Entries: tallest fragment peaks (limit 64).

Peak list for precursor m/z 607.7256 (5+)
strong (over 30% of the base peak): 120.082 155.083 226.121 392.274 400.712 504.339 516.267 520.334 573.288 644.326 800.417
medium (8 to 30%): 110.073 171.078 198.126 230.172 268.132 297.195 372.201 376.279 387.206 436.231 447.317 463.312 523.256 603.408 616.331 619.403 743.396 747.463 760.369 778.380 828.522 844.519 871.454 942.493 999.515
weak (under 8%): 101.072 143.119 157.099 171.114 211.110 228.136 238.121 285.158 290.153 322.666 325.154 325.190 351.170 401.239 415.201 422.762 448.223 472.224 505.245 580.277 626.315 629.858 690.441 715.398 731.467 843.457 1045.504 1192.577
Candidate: (tmt)-GNDGAVGAAGPP(ox)GPTGPTGPP(ox)GFP(ox)GAVGAK(tmt), 0.55
Observed mass: 3033.592 Da
Matched peaks: {"b(5)": 644.326, "int. GP": 155.083, "b(3)": 516.267, "y(3)": 504.339, "F immonium": 120.082, "int. AGP": 226.121, "b(7)": 800.417, "b(4)": 573.288, "b(10)": 999.515, "whole tag": 230.172, "a(5)": 616.331, "int. GPP(ox)": 268.132, "y(1)": 376.279, "b(6)": 743.396, "b(8)": 871.454, "y(7)": 844.519, "b(9)": 942.493, "y(2)": 447.317, "int. PP(ox)GPTG": 523.256, "int. P(ox)G": 171.078, "y(4)": 603.408, "int. PP(ox)GF": 415.201, "int. GPP(ox)G": 325.154, "b(2)": 401.239, "y(7)++": 422.762, "a(6)": 715.398, "int. VG": 157.099, "int. PP(ox)": 211.110, "int. GAV": 228.136, "y(11)++": 629.858, "int. GAVG": 285.158, "b(5)-H2O": 626.315, "int. AV-CO": 143.119, "int. AV": 171.114, "a(8)": 843.457, "y(6)": 731.467}

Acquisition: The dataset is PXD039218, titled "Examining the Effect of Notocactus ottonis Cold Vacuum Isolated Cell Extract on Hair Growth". Recorded for this sample: organism: Mus musculus; material: skin; treatment: vehicle (propylene glycol, ethanol, water); time: 1 week; fraction: 4. enzyme=trypsin. MS instrument: Q Exactive | fragmentation: HCD.